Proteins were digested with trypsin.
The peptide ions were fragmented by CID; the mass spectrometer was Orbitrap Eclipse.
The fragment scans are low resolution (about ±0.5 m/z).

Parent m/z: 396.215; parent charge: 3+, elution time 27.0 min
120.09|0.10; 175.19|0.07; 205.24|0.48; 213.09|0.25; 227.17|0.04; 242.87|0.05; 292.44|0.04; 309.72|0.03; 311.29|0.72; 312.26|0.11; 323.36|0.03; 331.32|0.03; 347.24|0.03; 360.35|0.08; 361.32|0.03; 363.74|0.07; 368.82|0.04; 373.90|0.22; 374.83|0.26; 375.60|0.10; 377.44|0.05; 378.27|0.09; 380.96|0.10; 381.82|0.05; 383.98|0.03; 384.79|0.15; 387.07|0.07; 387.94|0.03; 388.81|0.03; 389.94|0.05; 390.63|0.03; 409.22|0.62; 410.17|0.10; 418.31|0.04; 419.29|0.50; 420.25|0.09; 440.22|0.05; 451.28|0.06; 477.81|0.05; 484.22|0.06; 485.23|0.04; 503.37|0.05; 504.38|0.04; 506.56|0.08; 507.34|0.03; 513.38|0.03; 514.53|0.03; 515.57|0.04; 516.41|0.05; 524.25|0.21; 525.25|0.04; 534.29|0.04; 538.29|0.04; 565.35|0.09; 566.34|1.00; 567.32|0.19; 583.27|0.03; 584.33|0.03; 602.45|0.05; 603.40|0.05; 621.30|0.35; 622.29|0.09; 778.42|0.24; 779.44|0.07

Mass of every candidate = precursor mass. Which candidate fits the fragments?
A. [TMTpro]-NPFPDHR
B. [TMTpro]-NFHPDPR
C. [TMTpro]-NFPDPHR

C, which is [TMTpro]-NFPDPHR.

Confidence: almost certain, 99%
Annotated peaks: 175.19 -> y1 | 409.22 -> y3 | 205.24 -> y3^2+ | 524.25 -> y4 | 621.30 -> y5 | 311.29 -> y5^2+ | 384.79 -> y6^2+ | 419.29 -> b1 | 566.34 -> b2 | 778.42 -> b4 | 380.96 -> b4-18^2+ | 120.09 -> F immonium | 410.17 -> y3 isotope | 420.25 -> b1 isotope | 525.25 -> y4 isotope | 567.32 -> b2 isotope | 622.29 -> y5 isotope | 779.44 -> b4 isotope